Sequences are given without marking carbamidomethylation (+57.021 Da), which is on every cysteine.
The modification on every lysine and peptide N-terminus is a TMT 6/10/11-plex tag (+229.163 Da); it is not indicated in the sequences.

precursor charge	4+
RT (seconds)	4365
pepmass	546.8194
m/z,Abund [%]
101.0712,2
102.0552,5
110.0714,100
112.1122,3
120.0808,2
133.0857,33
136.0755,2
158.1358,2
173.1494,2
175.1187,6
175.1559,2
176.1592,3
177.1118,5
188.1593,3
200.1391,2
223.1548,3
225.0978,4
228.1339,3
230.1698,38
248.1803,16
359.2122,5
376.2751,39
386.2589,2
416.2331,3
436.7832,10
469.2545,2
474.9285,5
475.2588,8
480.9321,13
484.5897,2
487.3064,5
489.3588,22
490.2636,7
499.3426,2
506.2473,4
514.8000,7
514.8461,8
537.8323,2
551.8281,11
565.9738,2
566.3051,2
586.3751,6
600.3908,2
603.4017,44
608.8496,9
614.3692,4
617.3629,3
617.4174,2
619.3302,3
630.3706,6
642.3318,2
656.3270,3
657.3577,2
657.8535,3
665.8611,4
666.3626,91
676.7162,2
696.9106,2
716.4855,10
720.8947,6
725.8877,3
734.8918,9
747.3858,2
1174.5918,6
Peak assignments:
376.28 → y1 +K
489.36 → y2 +L
603.40 → y3 +N
716.49 → y4 +I
359.21 → b1 +E
416.23 → b2 +G
436.78 → b4++ +VK
487.31 → b5++ +T
551.83 → b6++ +E
608.85 → b7++ +N
666.36 → b8++ +D
734.89 → b9++ +H
490.26 → b9+++
565.97 → b11+++ +IN
586.38 → y3-NH3
657.36 → b8-H2O++
657.85 → b8-NH3++
725.89 → b9-H2O++
200.14 → internal IN-CO
228.13 → internal IN
102.06 → imm. E
110.07 → imm. H
230.17 → tag ion
566.31 → b11+++ iso1
Best hit: EGVKTENDHINLK [secure, 99%]
PTMs: only the fixed ones
Molecular formula: C87[13C]12H165N22[15N]3O29
Theoretical neutral mass: 2183.2519 Da
Error: -1.5 ppm
Bonds covered: 11 of 12
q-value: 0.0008
Residues the ladder does not order: V3-K4

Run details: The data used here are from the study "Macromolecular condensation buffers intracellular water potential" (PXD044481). The sample under study is from Mus musculus. Conditions of this sample: material: primary lung fibroblasts; tmt channels: control, hypoosmotic, hyperosmotic, low temperature, high temperature (duplicates) mixed in one run. Cleavage enzyme: trypsin. MS instrument: Q Exactive | fragmentation: HCD.